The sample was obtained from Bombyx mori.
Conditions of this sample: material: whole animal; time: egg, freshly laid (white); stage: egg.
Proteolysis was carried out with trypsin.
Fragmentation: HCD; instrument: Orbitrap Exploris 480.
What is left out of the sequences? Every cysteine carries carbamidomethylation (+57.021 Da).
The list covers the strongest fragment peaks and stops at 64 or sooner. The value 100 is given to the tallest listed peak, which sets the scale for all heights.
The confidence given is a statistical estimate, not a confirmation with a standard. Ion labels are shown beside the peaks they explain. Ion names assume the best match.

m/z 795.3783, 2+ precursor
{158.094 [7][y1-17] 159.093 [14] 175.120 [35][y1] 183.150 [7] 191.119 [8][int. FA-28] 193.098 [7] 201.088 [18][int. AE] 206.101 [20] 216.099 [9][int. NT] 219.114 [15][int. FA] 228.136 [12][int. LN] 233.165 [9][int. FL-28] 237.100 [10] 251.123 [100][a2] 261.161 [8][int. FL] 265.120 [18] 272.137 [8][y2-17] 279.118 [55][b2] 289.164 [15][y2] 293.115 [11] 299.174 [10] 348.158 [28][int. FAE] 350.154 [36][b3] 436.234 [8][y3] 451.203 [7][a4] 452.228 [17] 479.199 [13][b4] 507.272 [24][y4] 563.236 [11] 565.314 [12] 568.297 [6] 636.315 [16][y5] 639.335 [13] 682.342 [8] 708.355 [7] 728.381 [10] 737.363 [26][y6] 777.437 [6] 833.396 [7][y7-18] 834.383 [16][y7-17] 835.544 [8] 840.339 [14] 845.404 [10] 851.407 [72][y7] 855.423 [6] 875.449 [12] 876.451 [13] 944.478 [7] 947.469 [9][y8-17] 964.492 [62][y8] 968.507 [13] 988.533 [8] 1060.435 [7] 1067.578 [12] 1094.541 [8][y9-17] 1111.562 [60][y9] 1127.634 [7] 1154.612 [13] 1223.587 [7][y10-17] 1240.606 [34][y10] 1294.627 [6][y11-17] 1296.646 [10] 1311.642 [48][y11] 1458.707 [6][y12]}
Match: MFAEFLNTEAFNR
Posterior probability: 99%
Close rivals: -
PTMs: none
Monoisotopic mass: 1588.7344 Da
Error: +4.8 ppm
Backbone bonds with an ion: 12 of 12
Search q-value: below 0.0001
Protein match: LanC-like protein 3 homolog (A0A8R1WHK4)
Protein positions: 350-362
Order not fixed by the main ion series: none